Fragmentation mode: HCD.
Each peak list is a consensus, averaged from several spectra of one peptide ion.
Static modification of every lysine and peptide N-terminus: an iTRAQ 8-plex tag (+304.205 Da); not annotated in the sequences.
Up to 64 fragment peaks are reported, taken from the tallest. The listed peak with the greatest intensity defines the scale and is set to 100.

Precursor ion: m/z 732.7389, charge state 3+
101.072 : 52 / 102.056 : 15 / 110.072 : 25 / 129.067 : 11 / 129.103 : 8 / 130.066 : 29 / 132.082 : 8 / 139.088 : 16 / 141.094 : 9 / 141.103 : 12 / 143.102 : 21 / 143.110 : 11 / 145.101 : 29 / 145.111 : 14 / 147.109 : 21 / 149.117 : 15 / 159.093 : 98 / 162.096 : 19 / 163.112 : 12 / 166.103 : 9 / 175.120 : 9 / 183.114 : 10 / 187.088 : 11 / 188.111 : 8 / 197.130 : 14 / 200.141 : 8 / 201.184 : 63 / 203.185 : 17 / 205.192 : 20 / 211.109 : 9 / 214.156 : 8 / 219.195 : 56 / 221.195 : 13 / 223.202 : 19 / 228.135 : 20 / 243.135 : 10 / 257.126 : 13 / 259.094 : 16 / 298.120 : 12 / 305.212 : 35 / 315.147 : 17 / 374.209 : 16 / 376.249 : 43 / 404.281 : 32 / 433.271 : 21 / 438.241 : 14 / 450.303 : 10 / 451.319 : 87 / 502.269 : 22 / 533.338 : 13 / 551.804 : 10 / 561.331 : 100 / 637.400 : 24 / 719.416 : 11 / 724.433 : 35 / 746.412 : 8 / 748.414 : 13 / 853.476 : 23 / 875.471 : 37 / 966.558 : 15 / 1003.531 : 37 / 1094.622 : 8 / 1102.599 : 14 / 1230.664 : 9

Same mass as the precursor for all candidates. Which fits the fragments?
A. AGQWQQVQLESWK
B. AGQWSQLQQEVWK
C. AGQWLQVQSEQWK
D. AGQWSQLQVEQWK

Which one? A, AGQWQQVQLESWK.

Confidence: almost certain
Annotation: Q immonium (101.072), E immonium (102.056), W immonium (159.093), tag ion (305.212), b1 (376.249), b2 (433.271), y1 (451.319), a3 (533.338), b3 (561.331), y2 (637.400), y3 (724.433), y4 (853.476), b5 (875.471), y5 (966.558), b6 (1003.531), y6 (1094.622), b7 (1102.599), b8 (1230.664)